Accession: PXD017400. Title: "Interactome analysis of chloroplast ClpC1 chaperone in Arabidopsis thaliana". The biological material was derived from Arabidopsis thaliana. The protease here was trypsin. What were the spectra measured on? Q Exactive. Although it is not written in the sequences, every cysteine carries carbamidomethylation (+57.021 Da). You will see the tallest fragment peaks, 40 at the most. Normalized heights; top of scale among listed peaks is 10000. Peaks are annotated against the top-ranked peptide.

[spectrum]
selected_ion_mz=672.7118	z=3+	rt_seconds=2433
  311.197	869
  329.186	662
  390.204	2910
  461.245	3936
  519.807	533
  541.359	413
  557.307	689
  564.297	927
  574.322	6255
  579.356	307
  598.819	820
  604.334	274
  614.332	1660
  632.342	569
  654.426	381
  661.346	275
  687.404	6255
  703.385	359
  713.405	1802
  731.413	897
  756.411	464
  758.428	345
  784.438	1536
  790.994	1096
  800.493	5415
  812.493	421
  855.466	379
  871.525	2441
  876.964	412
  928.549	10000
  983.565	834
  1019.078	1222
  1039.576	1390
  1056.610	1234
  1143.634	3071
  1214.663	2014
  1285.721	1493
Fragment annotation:
int(GTVA)	329.186
y4	390.204
y11-H2O²⁺	519.807
b6-H2O	557.307
y6	574.322
b7-H2O	614.332
b7	632.342
y7	687.404
b8-H2O	713.405
b8	731.413
b9-H2O	784.438
y8	800.493
b10-H2O	855.466
y9	871.525
y10	928.549
y11-NH3	1039.576
y11	1056.610
y12	1143.634
y13	1214.663
y14	1285.721
Assignment: VGTVAFGVAASQGALLLAGGEK (0.99)
Modifications: none
Formula: C90H150N24O28
Theoretical neutral mass: 2015.1051 Da
Explained intensity: 79%
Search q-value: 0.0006
Observed mass: 2015.114 Da
Stretches of unproven order: V1-G7, L17-A18, G19-K22